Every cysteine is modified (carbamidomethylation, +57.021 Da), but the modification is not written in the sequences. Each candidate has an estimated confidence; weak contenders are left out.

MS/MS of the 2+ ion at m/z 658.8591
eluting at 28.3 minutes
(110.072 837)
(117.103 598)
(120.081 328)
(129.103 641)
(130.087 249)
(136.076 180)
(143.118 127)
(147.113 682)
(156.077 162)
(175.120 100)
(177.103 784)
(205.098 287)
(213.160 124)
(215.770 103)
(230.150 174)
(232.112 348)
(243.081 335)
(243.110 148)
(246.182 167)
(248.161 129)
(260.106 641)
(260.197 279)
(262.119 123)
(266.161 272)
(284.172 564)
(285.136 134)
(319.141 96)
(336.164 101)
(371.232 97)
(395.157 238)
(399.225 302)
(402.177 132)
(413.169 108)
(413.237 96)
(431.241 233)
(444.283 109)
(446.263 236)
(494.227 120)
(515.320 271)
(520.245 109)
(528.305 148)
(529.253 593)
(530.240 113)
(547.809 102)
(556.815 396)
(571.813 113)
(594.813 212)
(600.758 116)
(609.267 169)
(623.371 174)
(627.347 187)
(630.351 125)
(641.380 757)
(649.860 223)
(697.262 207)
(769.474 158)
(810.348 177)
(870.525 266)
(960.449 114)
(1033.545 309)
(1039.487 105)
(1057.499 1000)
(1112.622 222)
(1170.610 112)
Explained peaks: immonium H at 110.072, a2 at 177.103, y5 at 641.380, y1 at 147.113, y1-H2O at 129.103, y2 at 284.172, y10++ at 556.815, immonium F at 120.081, b10 at 1033.545, b2 at 205.098, y2-H2O at 266.161, y7 at 870.525, y1-NH3 at 130.087, y3 at 431.241, p-H2O++ at 649.860, y10 at 1112.622, internal TK at 230.150, y6 at 769.474, internal GGQ at 243.110, y9++ at 528.305, internal FH at 285.136, y11++ at 630.351, b3 at 262.119, b6-H2O at 530.240, b11 at 1170.610, y10-H2O++ at 547.809, b4 at 319.141
Proposed peptide: GFGGQTKPIFHK, probability 99%
Mods: none
Chemical formula: C62H93N17O15
Backbone bonds with an ion: 10 of 11
Precursor neutral mass: 1315.704 Da
Order not shown by the fragments: P8-I9

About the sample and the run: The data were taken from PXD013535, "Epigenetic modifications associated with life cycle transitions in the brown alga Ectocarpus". Sample source (organism): Ectocarpus siliculosus. Histones acid-extracted from isolated nuclei, TCA-precipitated, separated on 14% SDS-PAGE; bands excised and digested with trypsin/LysC (or chymotrypsin, ArgC, elastase); nanoLC-MS/MS on Q Exactive HF-X or TripleTOF 6600, Mascot search. The sample: strain: Ec32; material: histones from isolated nuclei; extract: acid-extracted histones, SDS-PAGE gel band, protease digest. The proteins underwent trypsin digestion. Instrument: Q Exactive HF-X; fragmentation: HCD.